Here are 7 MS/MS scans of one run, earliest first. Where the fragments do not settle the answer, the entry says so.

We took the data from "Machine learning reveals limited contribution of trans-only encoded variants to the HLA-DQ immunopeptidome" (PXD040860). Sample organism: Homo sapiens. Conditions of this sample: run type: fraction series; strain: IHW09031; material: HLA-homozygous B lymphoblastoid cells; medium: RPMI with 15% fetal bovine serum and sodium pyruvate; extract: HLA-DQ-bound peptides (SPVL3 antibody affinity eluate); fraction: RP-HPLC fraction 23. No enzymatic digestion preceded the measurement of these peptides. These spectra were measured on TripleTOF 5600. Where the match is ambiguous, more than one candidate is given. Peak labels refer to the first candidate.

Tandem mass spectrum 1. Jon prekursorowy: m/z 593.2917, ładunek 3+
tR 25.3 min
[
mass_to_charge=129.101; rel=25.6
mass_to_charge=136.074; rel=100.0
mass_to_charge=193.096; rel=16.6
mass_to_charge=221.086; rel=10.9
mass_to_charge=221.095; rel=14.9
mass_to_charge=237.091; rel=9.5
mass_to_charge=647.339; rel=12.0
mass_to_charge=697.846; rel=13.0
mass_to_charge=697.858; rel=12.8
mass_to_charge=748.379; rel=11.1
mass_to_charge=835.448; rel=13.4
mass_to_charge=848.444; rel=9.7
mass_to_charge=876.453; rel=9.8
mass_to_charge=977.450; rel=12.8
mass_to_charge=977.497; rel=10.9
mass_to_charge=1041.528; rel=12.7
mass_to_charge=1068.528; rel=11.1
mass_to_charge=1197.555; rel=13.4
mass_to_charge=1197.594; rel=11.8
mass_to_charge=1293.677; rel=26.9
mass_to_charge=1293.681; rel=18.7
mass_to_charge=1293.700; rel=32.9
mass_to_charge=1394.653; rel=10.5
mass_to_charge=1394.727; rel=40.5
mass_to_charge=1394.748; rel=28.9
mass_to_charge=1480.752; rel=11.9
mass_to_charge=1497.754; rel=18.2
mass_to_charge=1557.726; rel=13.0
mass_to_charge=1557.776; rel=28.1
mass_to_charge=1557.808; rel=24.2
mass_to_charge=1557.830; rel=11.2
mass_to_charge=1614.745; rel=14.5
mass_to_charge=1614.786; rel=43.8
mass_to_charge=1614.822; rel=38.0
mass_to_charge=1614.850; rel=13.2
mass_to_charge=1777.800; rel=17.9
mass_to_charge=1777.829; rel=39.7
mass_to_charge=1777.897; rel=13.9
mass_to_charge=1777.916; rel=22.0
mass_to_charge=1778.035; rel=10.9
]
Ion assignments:
1293.677 → y12
647.339 → y12 2+
1394.727 → y13 +T
697.858 → y13 2+
1557.776 → y14 +Y
1614.786 → y15 +G
221.095 → b2 +YG
193.096 → a2
136.074 → immonium Y
Peptide candidates:
1) YGYTGAFRCLVEKGDV 90%

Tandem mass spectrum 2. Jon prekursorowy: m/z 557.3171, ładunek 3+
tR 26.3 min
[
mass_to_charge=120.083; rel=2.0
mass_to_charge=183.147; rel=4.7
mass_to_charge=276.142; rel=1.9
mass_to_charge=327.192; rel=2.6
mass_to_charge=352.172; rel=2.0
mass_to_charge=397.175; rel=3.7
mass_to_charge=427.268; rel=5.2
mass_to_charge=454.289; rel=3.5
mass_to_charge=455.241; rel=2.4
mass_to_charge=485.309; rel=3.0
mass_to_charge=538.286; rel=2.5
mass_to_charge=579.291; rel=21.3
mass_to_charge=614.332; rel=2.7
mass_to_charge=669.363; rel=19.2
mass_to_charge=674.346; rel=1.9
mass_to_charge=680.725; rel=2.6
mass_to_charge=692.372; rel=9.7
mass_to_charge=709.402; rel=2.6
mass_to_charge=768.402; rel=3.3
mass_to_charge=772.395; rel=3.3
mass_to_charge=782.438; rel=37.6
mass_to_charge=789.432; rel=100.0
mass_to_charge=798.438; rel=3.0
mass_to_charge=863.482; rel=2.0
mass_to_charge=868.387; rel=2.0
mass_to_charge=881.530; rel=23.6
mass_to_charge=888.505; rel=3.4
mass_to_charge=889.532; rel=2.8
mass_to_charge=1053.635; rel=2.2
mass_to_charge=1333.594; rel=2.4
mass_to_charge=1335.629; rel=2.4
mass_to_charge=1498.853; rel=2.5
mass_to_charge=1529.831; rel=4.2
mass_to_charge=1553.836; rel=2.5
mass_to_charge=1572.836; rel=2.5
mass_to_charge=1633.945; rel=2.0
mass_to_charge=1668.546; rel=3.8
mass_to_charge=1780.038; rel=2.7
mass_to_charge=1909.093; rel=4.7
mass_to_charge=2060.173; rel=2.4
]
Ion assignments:
579.291 → y4
692.372 → y5 +I
789.432 → y6 +P
888.505 → y7 +V
669.363 → b7
782.438 → b8 +I
881.530 → b9 +V
772.395 → y6-NH3
1498.853 → y13-NH3
798.438 → y14-NH3 2+
863.482 → b9-H2O
120.083 → immonium F
Peptide candidates:
1) GPTKDGLIVPIFQER 90%

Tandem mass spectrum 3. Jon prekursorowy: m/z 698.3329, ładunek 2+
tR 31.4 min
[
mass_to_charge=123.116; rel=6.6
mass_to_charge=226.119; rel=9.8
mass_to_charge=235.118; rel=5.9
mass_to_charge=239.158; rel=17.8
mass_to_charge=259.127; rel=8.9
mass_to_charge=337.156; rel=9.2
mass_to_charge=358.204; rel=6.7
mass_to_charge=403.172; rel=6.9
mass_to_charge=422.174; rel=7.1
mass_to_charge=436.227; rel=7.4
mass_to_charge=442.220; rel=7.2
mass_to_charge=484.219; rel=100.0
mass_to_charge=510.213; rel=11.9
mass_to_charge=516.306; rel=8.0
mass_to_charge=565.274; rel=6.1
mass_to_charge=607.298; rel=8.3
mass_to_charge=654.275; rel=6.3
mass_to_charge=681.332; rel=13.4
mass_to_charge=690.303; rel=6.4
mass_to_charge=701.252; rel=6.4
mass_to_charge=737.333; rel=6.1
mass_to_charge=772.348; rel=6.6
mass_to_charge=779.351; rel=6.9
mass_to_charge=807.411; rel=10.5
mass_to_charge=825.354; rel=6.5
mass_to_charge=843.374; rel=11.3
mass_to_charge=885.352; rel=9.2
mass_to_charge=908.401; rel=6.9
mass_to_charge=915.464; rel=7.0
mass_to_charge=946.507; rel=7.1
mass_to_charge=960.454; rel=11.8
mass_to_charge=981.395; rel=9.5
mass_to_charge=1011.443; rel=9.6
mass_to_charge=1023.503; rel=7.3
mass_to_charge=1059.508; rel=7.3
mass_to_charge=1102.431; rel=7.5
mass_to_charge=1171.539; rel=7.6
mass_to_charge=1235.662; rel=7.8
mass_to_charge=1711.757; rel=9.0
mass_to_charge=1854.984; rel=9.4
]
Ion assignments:
337.156 → y3 +NGF
484.219 → y4 +F
843.374 → y9
1059.508 → b11
825.354 → y9-H2O
607.298 → b6-NH3
807.411 → b9-H2O
Peptide candidates:
1) DLVQPASGGSFNGF 60%
2) something else 40%

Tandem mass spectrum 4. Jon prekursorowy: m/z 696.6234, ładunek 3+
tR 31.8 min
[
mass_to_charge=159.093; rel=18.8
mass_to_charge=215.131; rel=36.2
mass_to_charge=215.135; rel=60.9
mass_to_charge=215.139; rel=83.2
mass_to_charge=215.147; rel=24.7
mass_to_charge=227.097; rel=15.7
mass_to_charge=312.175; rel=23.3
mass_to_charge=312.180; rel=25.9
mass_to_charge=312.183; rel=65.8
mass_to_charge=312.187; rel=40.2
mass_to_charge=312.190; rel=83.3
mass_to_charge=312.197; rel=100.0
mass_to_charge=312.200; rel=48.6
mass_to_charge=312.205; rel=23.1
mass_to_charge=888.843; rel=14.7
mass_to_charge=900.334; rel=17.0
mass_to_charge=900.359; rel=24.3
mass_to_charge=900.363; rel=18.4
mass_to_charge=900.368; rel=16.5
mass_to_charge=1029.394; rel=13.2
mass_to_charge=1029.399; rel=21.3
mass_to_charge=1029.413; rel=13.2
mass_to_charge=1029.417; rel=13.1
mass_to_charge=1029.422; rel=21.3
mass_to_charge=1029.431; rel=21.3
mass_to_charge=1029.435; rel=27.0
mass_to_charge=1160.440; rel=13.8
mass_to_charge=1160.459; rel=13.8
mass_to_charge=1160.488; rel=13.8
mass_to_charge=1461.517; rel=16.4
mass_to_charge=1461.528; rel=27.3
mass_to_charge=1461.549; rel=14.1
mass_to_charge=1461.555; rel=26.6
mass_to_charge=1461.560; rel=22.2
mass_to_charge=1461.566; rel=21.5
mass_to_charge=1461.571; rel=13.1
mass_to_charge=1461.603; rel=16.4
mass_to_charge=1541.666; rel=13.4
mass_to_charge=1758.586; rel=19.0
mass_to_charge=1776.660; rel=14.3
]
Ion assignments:
215.139 → y2 +PV
312.190 → y3 +P
900.368 → b7
1029.417 → b8 +E
1160.459 → b9 +M
1461.549 → b12 +DGE
1776.660 → b14 +WE
888.843 → b14 2+
159.093 → immonium W
Peptide candidates:
1) KPEDWDEEMDGEWEPPV 90%

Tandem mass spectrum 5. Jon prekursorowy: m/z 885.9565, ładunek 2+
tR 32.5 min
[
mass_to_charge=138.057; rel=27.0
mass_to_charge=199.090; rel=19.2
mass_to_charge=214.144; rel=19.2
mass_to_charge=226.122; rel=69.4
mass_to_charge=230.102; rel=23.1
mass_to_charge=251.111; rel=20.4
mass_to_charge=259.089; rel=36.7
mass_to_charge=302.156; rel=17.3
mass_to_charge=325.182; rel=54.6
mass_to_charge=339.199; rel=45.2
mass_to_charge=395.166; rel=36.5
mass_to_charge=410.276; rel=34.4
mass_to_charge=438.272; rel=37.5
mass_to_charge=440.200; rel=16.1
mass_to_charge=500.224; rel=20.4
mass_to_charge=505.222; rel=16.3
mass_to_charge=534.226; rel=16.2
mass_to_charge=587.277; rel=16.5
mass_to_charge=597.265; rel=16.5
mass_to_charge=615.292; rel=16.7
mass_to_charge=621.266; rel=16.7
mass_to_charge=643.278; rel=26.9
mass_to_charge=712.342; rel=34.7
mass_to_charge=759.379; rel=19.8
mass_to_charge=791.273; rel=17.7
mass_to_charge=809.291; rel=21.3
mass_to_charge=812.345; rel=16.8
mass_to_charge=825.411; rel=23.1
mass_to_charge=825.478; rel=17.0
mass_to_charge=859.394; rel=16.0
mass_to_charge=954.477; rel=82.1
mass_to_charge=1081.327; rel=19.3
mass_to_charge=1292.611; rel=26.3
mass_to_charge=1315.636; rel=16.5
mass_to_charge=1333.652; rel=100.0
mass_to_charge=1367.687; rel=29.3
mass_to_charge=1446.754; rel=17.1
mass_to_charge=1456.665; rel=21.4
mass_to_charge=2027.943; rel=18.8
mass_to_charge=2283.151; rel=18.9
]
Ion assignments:
759.379 → y6
1333.652 → y12
1446.754 → y13 +I
325.182 → b3 +VPQ
438.272 → b4 +I
1315.636 → y12-H2O
410.276 → a4
Peptide candidates:
1) VPQIPFGSSVHIEPYT 60%
2) something else 40%

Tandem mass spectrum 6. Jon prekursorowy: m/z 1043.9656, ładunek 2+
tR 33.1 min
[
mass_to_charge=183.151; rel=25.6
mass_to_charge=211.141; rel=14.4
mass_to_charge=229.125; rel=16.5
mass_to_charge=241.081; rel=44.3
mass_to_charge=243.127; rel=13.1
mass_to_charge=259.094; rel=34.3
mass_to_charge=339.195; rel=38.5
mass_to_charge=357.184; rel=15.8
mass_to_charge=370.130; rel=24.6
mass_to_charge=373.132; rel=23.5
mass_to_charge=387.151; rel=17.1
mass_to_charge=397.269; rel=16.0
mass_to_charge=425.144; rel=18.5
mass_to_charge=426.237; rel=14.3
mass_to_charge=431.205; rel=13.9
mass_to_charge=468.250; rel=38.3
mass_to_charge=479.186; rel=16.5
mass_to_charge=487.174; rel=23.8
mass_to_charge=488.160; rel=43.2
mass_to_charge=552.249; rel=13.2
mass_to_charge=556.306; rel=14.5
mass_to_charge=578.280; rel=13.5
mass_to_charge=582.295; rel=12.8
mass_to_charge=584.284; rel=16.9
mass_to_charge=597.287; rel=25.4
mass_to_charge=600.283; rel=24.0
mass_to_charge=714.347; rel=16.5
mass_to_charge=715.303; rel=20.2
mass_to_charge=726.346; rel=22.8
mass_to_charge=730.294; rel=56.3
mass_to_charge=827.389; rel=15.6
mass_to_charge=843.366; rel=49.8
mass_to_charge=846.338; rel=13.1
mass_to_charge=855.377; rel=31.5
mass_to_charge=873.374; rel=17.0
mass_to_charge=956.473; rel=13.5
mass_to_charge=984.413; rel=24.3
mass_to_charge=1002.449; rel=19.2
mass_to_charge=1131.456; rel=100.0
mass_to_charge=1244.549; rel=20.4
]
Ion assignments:
1131.456 → y9
1244.549 → y10 +I
373.132 → b3 +NEE
488.160 → b4 +D
730.294 → b6 +IE
843.366 → b7 +I
956.473 → b8 +I
259.094 → y2-H2O
387.151 → int. QEE
597.287 → int. PIQEE
Peptide candidates:
1) NEEDIEIIPIQEEEEEE 90%

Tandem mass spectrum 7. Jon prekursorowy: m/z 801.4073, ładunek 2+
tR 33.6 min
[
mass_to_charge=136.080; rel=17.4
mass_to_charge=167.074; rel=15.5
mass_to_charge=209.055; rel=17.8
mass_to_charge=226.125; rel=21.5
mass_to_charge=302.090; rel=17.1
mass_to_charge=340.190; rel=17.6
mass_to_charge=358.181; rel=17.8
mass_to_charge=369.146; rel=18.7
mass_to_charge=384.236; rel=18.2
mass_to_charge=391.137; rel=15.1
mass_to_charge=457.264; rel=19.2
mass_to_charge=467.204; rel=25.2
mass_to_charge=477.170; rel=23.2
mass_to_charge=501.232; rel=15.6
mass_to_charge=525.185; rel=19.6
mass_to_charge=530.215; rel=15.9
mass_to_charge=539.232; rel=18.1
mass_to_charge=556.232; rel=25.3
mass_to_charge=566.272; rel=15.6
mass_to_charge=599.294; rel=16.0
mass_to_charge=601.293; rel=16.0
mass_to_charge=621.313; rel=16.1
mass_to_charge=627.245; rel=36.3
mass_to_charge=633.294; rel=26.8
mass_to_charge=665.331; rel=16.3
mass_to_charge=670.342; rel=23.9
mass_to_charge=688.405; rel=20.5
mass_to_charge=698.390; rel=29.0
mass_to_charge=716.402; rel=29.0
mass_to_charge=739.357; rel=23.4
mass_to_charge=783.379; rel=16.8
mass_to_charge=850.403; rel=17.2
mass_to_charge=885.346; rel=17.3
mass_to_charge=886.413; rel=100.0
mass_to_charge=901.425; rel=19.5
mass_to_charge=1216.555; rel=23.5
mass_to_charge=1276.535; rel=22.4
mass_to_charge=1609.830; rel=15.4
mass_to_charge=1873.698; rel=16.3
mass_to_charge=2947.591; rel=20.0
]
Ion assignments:
886.413 → y8
716.402 → b7
698.390 → b7-H2O
688.405 → a7
Peptide candidates:
1) APSVTLFPPSSEELQ 60%
2) something else 40%